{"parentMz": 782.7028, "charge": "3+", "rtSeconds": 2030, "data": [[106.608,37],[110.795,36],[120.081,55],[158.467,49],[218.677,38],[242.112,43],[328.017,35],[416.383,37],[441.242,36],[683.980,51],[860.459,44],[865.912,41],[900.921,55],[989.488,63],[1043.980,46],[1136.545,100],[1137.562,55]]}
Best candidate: GTTGTQASFMDLFENDQEKVK
Probability correct: 0.90
Theoretical neutral mass: 2345.0845 Da; Matched intensity: 49%; Bonds covered: 5 of 20; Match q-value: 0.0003; Order not fixed by the main ion series: G1-T3, G4-Q6, A7-L12, N15-K21
Ions assigned: {"1136.545": "y(9)", "989.488": "y(8)", "900.921": "y(15)^2+", "120.081": "F immonium", "1043.980": "y(18)^2+", "860.459": "y(7)", "242.112": "b(3)-H2O"}

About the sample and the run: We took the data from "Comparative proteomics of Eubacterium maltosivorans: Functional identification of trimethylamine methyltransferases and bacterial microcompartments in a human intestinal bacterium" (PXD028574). The sample is from Eubacterium maltosivorans. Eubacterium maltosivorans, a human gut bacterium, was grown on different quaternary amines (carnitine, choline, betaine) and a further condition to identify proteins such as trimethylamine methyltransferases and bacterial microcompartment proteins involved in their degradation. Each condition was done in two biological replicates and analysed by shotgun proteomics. Sample details: material: cells; medium: basal medium with 2.5 g/L peptone and 2.5 g/L yeast extract; treatment: carnitine; dose: 20 mM; time: late exponential phase. Digestion was done with trypsin. Acquired on Orbitrap Exploris 480 with HCD.